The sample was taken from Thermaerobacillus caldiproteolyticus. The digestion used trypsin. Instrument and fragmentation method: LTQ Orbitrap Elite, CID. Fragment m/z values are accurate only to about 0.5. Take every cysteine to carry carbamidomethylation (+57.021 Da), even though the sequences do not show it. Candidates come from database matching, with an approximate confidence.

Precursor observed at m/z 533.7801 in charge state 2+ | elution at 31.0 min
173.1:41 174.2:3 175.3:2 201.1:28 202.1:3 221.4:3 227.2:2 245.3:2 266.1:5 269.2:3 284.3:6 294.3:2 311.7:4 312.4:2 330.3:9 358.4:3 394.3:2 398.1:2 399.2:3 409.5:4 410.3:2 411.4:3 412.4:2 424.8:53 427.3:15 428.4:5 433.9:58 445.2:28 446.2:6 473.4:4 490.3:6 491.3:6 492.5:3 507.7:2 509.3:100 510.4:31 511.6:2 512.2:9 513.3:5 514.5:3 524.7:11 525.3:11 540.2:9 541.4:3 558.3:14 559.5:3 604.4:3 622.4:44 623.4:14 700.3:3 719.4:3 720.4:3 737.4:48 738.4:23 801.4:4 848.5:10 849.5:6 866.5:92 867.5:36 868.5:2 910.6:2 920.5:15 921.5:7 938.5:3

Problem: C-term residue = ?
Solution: Lysine (K)

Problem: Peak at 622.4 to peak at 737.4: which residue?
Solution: The separation is 115.0, consistent with aspartate (D) at residue mass 115.0.

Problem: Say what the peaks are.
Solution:
284.3	y2
509.3	y4
622.4	y5
311.7	y5^2
737.4	y6
866.5	y7
433.9	y7^2
490.3	y8^2
201.1	b2
330.3	b3
445.2	b4
558.3	b5
920.5	b8
266.1	y2-18
394.3	y3-18
491.3	y4-18
604.4	y5-18
719.4	y6-18
720.4	y6-17
848.5	y7-18
427.3	b4-18
540.2	b5-18
173.1	a2
524.7	precursor-18^2
428.4	b4-18 M+1
446.2	b4 M+1
510.4	y4 M+1
559.5	b5 M+1
623.4	y5 M+1
738.4	y6 M+1
867.5	y7 M+1
921.5	b8 M+1

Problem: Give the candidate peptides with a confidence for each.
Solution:
1. SIEDLPQHK, confident

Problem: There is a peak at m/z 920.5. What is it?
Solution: The identity of the m/z 920.5 peak is b8: the first 8 residues (SIEDLPQH), charge 1+.

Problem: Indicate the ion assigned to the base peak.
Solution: You are looking at y4 at m/z 509.3, which corresponds to the last 4 residues (PQHK), charge 1+.

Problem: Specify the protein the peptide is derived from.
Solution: Inorganic pyrophosphatase (ppa, A0A7V9Z377), residues 112 to 120.